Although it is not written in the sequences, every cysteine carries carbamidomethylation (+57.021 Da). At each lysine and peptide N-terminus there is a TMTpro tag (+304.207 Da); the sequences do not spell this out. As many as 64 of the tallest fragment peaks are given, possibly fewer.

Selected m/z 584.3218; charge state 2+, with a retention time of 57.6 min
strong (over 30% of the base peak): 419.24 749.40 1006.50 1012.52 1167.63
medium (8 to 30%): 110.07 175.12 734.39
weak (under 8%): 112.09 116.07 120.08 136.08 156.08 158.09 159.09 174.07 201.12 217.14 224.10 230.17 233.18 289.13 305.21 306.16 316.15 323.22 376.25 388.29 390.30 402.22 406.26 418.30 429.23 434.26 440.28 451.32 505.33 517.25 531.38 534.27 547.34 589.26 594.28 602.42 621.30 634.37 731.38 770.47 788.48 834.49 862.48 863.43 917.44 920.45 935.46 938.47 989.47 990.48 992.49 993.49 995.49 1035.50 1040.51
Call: ELSDIMR
Estimated confidence: 0.99
Chemical formula: C43[13C]7H87N11[15N]2O16S
Monoisotopic mass: 1166.6290 Da
Bond coverage: 6 of 6
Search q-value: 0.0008
Taxon: Rattus norvegicus
Stretches of unproven order: none
Peak annotations: parent+ 1167.63; b4+ 749.40; y3+ 419.24; y1+ 175.12; y6+ 734.39; b5+ 862.48; b1+ 434.26; y2-NH3+ 289.13; whole tag 305.21; y1-NH3+ 158.09; y2+ 306.16; b2+ 547.34; int(LSD) 316.15; b3+ 634.37; y5+ 621.30; y4+ 534.27; imm(R-NH3) 112.09; y3-NH3+ 402.22; a5+ 834.49; b4-H2O+ 731.38; a1+ 406.26; y4-NH3+ 517.25; int(LSDI) 429.23

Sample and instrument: organism=Rattus norvegicus. Conditions of this sample: material: hippocampus; time: young adult (8 weeks old at start); tmt mix: ethanol gavage and water gavage rats; fraction: 21. The peptides come from proteins digested with trypsin. Instrument used: Q Exactive HF.